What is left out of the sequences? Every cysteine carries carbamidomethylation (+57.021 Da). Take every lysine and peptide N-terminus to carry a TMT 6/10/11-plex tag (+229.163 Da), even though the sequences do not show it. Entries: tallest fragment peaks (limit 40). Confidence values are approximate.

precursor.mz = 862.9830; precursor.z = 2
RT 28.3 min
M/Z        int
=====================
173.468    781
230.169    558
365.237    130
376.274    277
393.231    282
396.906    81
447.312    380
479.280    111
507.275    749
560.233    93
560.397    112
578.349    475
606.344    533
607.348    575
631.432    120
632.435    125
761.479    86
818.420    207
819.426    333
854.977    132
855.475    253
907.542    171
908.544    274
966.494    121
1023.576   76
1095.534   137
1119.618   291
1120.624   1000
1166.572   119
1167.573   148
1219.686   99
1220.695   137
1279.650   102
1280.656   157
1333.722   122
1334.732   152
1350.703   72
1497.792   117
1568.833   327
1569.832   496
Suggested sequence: YNVPDFEAIAK (99%)
Modifications: only the fixed ones
Chemical formula: C75[13C]8H127N15[15N]2O22
Monoisotopic mass: 1723.9551 Da
Bonds covered: 8 of 10
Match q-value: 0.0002
Protein: O-acetylhomoserine aminocarboxypropyltransferase (CTHT_0008580, G0S034)
Protein's organism: Chaetomium thermophilum
Observed mass: 1723.951 Da
Order not fixed by the main ion series: P4-D5, F6-E7
Peak identities:
m/z 376.274: y1
m/z 447.312: y2
m/z 560.397: y3
m/z 631.432: y4
m/z 907.542: y6
m/z 1119.618: y8
m/z 393.231: b1
m/z 507.275: b2
m/z 606.344: b3
m/z 818.420: b5
m/z 365.237: a1
m/z 479.280: a2
m/z 578.349: a3
m/z 560.233: internal-PDFEA
m/z 230.169: whole tag

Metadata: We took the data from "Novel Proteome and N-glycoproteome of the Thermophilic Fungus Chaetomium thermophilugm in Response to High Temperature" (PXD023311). The sample is from Thermochaetoides thermophila. Sample details: strain: CGMCC 3.17990; material: mycelium; medium: CCM medium; time: 3 days growth; temperature: 30, 50 and 55 °C mixed in one TMT set; fraction: 3. The enzyme used for digestion was trypsin. Instrument and fragmentation method: Q Exactive Plus, HCD.